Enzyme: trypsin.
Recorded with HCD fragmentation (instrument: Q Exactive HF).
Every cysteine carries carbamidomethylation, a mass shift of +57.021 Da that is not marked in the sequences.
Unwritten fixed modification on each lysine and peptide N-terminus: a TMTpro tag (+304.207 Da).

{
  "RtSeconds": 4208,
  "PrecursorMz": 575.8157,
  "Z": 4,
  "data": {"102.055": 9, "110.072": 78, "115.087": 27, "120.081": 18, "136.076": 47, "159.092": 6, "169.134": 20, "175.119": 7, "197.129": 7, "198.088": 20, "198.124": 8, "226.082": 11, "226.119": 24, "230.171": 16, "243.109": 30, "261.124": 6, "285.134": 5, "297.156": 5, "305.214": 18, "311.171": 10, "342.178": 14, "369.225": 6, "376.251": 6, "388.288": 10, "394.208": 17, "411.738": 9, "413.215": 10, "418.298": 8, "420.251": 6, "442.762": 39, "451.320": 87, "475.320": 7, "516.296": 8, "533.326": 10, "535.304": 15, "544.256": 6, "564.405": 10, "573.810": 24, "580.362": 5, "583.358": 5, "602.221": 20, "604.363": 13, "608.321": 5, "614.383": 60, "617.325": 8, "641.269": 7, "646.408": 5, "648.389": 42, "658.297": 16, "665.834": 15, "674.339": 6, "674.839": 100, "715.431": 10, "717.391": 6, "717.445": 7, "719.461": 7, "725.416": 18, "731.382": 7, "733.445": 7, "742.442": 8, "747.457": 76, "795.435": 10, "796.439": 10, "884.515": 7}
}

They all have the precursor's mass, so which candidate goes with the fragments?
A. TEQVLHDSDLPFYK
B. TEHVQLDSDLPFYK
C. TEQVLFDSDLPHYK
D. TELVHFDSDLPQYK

D, TELVHFDSDLPQYK. For the b and y ions, the match counts are 3 for A, 3 for B, 3 for C and 14 for D.

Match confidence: confident
Matched peaks: {"102.055": "imm E", "110.072": "imm H", "120.081": "imm F", "136.076": "imm Y", "198.124": "int(PQ-CO)", "226.119": "int(PQ)", "285.134": "int(HF)", "305.214": "intact tag", "411.738": "y4-NH3++", "420.251": "y4++", "442.762": "b5++", "451.320": "y1", "516.296": "b6++", "535.304": "b2", "573.810": "b7++", "608.321": "b8-H2O++", "614.383": "y2", "617.325": "b8++", "648.389": "b3", "665.834": "b9-H2O++", "674.839": "b9++", "719.461": "a4", "725.416": "y3-NH3", "731.382": "b10++", "742.442": "y3", "747.457": "b4", "884.515": "b5"}